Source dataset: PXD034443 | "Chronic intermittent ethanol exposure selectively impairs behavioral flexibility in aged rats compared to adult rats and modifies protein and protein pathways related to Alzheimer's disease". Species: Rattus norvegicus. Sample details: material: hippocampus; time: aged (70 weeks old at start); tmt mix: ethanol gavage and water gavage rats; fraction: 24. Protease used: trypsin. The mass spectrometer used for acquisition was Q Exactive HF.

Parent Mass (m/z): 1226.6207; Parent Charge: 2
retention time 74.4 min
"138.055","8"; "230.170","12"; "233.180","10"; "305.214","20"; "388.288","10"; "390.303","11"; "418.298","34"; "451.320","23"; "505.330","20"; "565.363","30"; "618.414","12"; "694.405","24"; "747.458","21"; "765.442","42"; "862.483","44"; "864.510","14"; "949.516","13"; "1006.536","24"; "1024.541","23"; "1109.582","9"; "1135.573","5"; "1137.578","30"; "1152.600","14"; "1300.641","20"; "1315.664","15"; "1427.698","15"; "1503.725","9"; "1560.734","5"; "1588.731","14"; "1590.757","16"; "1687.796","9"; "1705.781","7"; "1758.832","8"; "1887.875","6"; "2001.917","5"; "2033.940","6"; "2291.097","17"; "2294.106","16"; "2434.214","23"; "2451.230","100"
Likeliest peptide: [+304.2071]-LSLEDSGMYQC[+57.0215]VAENK[+304.2071] - almost certain
Mods: a TMTpro tag on the N-terminus, carbamidomethylation on C11 and a TMTpro tag on K16
Molecular formula: C92[13C]14H172N22[15N]4O35S2
Precursor error: -0.1 ppm
Share of listed intensity explained: 71%
Protein: Contactin-2 (Cntn2, P22063)
Species: Rattus norvegicus
Precursor neutral mass: 2451.227 Da
Order taken from the database: none
Annotation: 451.320 y1 +K[+304.2071] | 565.363 y2 +N | 694.405 y3 +E | 765.442 y4 +A | 864.510 y5 +V | 1024.541 y6 +C[+57.0215] | 1152.600 y7 +Q | 1315.664 y8 +Y | 1503.725 y10 +GM | 1590.757 y11 +S | 1705.781 y12 +D | 418.298 b1 +[+304.2071]-L | 505.330 b2 +S | 618.414 b3 +L | 747.458 b4 +E | 862.483 b5 +D | 949.516 b6 +S | 1006.536 b7 +G | 1137.578 b8 +M | 1300.641 b9 +Y | 1588.731 b11 +QC[+57.0215] | 1687.796 b12 +V | 1758.832 b13 +A | 1887.875 b14 +E | 2001.917 b15 +N | 1135.573 y7-NH3 | 390.303 a1 | 1109.582 a8 | 1560.734 a11 | 305.214 intact tag